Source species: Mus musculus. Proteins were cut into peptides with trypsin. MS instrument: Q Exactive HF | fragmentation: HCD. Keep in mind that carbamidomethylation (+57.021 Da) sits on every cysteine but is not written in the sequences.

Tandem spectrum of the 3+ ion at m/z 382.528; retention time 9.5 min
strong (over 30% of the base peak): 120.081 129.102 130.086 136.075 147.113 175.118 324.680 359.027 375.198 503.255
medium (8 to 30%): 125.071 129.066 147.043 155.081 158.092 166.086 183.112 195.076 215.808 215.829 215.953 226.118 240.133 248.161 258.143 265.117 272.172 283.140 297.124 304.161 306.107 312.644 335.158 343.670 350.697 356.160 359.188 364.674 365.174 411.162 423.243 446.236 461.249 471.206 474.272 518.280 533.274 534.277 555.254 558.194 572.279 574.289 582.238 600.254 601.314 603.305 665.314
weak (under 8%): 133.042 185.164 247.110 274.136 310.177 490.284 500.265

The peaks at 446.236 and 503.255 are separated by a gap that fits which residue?
Here the gap is 57.019, a match for glycine (G) with its residue mass of 57.021.

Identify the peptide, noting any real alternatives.
#1 KWEQAGAAER (confidence 99%)

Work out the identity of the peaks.
175.118 y1, 304.161 y2, 375.198 y3, 446.236 y4, 503.255 y5, 574.289 y6, 158.092 b2^2, 572.279 b4, 555.254 b4-NH3

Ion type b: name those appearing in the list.
b2 and b4.

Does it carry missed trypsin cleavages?
missed=1; after K1.

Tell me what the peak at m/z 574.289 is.
m/z 574.289 is assigned as y6, that is, the last 6 residues (AGAAER), charge 1+.

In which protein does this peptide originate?
H-2 class I histocompatibility antigen, K-Q alpha chain (H2-K1, P14428), residues 127 to 136 (not unique: other genes encoding it, 3).